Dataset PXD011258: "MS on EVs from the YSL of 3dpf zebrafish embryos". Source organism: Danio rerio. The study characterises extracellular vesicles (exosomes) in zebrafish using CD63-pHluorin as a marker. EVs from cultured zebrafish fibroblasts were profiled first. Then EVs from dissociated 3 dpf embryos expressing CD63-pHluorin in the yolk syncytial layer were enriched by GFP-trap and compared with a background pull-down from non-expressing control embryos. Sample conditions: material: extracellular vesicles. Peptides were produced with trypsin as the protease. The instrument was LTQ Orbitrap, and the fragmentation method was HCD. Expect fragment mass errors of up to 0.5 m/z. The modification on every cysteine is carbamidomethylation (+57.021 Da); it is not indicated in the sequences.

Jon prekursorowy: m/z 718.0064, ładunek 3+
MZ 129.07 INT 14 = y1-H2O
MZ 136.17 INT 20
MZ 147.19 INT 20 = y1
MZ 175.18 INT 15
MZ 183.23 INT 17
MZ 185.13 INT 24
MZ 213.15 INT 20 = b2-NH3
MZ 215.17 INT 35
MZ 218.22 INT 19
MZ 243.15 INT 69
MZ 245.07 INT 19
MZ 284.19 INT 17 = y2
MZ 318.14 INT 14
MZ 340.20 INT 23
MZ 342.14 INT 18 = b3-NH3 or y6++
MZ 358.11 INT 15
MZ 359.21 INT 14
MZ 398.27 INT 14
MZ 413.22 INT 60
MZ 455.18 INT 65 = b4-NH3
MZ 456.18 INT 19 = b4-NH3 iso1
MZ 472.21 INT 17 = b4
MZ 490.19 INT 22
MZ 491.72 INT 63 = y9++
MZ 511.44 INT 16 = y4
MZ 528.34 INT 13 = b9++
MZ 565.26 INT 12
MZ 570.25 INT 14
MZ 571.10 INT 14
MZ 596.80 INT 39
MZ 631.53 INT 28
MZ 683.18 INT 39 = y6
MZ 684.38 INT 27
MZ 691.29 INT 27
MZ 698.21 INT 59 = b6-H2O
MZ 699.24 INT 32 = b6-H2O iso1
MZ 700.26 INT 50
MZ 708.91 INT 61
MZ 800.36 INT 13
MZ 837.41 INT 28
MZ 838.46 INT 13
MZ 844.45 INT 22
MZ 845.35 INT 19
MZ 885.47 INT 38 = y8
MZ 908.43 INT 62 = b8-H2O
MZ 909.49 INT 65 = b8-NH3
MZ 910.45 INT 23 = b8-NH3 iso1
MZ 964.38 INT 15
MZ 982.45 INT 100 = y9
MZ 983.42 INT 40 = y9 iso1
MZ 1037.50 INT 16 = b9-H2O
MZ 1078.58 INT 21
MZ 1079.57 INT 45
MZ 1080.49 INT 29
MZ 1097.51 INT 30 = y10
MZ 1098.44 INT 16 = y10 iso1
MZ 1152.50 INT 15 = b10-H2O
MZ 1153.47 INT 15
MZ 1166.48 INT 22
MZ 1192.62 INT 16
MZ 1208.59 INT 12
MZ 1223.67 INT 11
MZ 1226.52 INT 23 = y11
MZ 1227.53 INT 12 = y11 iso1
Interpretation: QTEIEDPLEDPTTGDQVHK
Reliability: 99%
Elemental formula: C90H142N24O37; Calculated monoisotopic mass: 2150.9968 Da; Share of listed intensity explained: 48%; Organism: Danio rerio; Observed mass: 2150.997 Da; Residues the ladder does not order: Q1-I4, E5-L8, G14-D15, Q16-V17